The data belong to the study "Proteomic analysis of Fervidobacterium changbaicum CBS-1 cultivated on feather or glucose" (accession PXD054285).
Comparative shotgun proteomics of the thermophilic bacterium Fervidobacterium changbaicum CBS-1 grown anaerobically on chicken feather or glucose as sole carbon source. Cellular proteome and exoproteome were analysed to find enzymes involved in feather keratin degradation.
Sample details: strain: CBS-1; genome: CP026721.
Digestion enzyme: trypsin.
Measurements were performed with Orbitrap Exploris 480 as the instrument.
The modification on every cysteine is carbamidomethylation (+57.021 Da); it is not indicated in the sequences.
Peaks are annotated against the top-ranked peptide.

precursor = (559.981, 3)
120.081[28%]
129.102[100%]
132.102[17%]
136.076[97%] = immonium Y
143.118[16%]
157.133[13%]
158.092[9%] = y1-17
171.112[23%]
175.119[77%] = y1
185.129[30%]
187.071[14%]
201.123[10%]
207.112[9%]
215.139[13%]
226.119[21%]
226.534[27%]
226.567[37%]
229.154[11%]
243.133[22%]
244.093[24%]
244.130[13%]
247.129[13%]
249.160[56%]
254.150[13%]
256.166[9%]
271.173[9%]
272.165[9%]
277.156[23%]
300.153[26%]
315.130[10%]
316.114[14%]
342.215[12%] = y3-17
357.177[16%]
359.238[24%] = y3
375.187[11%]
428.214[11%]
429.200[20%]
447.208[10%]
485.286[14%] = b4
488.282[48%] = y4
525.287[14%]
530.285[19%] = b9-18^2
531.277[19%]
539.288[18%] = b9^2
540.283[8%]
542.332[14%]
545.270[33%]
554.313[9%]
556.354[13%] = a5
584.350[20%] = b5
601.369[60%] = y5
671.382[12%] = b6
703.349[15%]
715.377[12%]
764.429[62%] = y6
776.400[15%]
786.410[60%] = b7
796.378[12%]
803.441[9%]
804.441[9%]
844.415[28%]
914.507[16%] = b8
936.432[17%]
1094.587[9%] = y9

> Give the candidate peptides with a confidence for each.
RLQSVSDKYIELAR
Assignment confidence: near certain, 99%

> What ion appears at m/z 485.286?
m/z 485.286 = b4; the first 4 residues (RLQS), charge 1+.